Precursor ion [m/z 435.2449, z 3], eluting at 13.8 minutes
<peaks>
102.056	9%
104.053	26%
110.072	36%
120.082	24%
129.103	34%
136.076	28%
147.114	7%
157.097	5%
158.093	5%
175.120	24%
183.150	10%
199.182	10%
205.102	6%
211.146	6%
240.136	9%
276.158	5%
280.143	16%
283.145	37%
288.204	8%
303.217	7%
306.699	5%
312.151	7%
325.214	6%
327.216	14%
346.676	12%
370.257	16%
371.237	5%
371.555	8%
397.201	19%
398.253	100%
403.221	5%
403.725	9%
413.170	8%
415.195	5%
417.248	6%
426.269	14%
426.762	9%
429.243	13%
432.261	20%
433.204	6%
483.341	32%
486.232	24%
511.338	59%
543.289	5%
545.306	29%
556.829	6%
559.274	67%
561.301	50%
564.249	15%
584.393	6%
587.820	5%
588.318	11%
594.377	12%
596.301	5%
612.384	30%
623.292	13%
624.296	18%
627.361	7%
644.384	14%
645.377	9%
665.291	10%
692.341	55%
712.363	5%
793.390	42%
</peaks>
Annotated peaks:
b4 398.253
b5 511.338
y5 692.341
y4 561.301
y6 793.390
y1-H2O 129.103
a5 483.341
b6 612.384
Imm-M 104.053
y3 432.261
y6++ 397.201
a4 370.257
b3 327.216
parent-H2O+++ 429.243
b6-H2O 594.377
y5++ 346.676
Imm-E 102.056
y1 147.114
y2 303.217
a6 584.393
y4-H2O 543.289
b6++ 306.699
internal EER 415.195
Putative peptide: RGIAITMEERK (99%)
PTMs: none
Molecular formula: C54H98N18O17S
Calculated monoisotopic mass: 1302.7078 Da
Intensity explained: 51%
Backbone bonds with an ion: 8 of 10
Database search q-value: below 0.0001
Stretches of unproven order: R1-I3
Probable co-eluting peptide: REAEHPIEKVGAELR, 4+, precursor 434.24. Ions: y1 175.120, y2 288.204, y3 417.248, b4 486.232, y5 545.306, b5 623.292

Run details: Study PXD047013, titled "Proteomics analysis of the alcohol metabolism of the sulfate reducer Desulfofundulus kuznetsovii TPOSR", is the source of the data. Origin (species): Desulfofundulus sp. TPOSR. Conditions of this sample: strain: TPOSR (DSM 110707); genome: GCF_011393055.1; material: cells; treatment: lactate (20 mM) as electron donor; time: mid-exponential phase. Digest: trypsin. Instrument = Orbitrap Exploris 480; fragmentation = HCD.